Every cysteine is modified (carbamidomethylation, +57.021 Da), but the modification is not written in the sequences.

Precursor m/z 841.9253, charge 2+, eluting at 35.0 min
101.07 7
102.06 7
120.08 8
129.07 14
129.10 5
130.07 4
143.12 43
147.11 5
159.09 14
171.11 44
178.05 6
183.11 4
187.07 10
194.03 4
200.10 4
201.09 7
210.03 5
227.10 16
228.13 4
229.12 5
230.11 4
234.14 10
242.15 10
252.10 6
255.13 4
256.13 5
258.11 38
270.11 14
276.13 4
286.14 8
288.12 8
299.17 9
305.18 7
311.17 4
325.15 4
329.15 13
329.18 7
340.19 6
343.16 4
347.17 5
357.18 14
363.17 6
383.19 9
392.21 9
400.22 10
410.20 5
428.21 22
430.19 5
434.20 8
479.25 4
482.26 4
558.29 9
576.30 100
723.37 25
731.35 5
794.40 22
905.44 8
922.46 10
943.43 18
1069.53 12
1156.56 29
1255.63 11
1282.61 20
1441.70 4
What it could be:
1) AVAGEVSFQAFPSSASK, probability 99%
Modified residues: none | Precursor error: +2.9 ppm | Bond coverage: 15 of 16 | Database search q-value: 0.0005 | From protein: VWFA domain-containing protein (BOX15_Mlig022224g1, A0A267GJ37) | Protein positions: 477-493 | Measured neutral mass: 1681.836 Da | Order taken from the database: A1-V2
Matched peaks:
101.07 7 Q immonium
102.06 7 E immonium
120.08 8 F immonium
129.07 14 AG internal
129.10 5 y1-H2O
130.07 4 unassigned
143.12 43 a2
147.11 5 y1
159.09 14 unassigned
171.11 44 b2
178.05 6 unassigned
183.11 4 unassigned
187.07 10 GE internal
194.03 4 unassigned
200.10 4 QA internal
201.09 7 unassigned
210.03 5 unassigned
227.10 16 unassigned
228.13 4 VAG internal
229.12 5 EV internal
230.11 4 unassigned
234.14 10 y2
242.15 10 b3
252.10 6 unassigned
255.13 4 unassigned
256.13 5 unassigned
258.11 38 AGE internal
270.11 14 unassigned
276.13 4 FQ internal
286.14 8 GEV internal
288.12 8 unassigned
299.17 9 b4
305.18 7 y3
311.17 4 unassigned
325.15 4 unassigned
329.15 13 unassigned
329.18 7 unassigned
340.19 6 unassigned
343.16 4 PSSA internal
347.17 5 FQA internal
357.18 14 VAGE internal
363.17 6 SFQ internal
383.19 9 unassigned
392.21 9 y4
400.22 10 a5
410.20 5 b5-H2O
428.21 22 b5
430.19 5 PSSAS internal
434.20 8 SFQA internal
479.25 4 y5
482.26 4 unassigned
558.29 9 y6-H2O
576.30 100 y6
723.37 25 y7
731.35 5 unassigned
794.40 22 y8
905.44 8 y9-NH3
922.46 10 y9
943.43 18 unassigned
1069.53 12 y10
1156.56 29 y11
1255.63 11 y12
1282.61 20 unassigned
1441.70 4 y14

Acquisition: Sample organism: Macrostomum lignano. Recorded for this sample: strain: DV1; material: adhesive footprints. For digestion, trypsin was used. The peptide ions were fragmented by HCD; the mass spectrometer was Q Exactive.